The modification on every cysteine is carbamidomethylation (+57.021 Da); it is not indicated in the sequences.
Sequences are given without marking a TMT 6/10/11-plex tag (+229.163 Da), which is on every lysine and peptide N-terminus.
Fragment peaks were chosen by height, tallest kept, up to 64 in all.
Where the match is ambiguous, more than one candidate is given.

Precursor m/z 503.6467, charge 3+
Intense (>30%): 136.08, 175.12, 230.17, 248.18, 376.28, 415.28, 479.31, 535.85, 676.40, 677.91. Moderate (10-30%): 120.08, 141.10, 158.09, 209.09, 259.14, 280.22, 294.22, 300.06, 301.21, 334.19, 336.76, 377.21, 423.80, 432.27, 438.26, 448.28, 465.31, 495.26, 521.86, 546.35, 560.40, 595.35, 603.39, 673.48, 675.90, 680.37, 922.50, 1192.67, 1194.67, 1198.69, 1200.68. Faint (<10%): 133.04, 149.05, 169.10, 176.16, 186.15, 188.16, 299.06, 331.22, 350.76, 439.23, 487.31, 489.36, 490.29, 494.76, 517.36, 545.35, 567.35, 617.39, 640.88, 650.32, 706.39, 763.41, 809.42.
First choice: KLEQLYTR 99%
PTMs: only the fixed ones
Calculated mass: 1507.9128 Da
Backbone bonds with an ion: 7 of 7
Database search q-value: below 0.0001
Residues whose order the peaks leave open: none
Interpreted peaks:
136.08 → Imm-Y
158.09 → y1-NH3
175.12 → y1
230.17 → intact tag
259.14 → y2-NH3
294.22 → b1++
350.76 → b2++
415.28 → b3++
439.23 → y3
479.31 → b4++
535.85 → b5++
617.39 → b6++
680.37 → y5
809.42 → y6
922.50 → y7

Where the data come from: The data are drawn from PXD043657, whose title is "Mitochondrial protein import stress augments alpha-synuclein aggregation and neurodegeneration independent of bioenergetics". The origin of the sample is Mus musculus. Recorded for this sample: material: spinal cord, Triton X-100 insoluble fraction; extract: 0.5% Triton X-100 insoluble fraction. Proteolysis was carried out with trypsin. Which instrument? Orbitrap Fusion Lumos.